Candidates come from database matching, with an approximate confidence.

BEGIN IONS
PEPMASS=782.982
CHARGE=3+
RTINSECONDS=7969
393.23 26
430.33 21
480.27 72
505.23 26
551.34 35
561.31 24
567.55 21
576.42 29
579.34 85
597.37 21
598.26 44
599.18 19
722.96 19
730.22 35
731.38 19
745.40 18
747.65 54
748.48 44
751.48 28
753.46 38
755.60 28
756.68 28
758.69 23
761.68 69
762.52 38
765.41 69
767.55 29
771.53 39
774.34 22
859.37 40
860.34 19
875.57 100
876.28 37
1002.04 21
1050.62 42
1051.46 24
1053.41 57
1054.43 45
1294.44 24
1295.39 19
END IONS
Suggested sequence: [TMT6plex]-DC[Carbamidomethyl]PQEC[Carbamidomethyl]DC[Carbamidomethyl]PPNFPTAM[Oxidation]Y
Match confidence: tentative, 60%
Competing matches: [TMT6plex]-DC[Carbamidomethyl]PQEC[Carbamidomethyl]DC[Carbamidomethyl]PPNFP[Oxidation]TAMY [doubtful, 30%]
The site of the modification is ambiguous.
Protein match: Fibromodulin (Fmod, P50608); Neutral mass: 2345.924 Da
Peaks accounted for under the best match: b5²⁺ (430.33) | b2 (505.23) | y5 (598.26) | y5 isotope (599.18) | b4 (730.22) | b4 isotope (731.38) | y6 (745.40) | y7 or b5 (859.37) | b12²⁺ (875.57) | y9 (1053.41) | y9 isotope (1054.43) | b8 (1294.44) | b8 isotope (1295.39)

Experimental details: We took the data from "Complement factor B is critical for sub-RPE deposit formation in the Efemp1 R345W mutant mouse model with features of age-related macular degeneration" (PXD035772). Sample origin: Mus musculus. Digestion protease: trypsin. Tandem mass spectra were obtained on Orbitrap Fusion Lumos by means of CID fragmentation. Expect fragment mass errors of up to 0.5 m/z.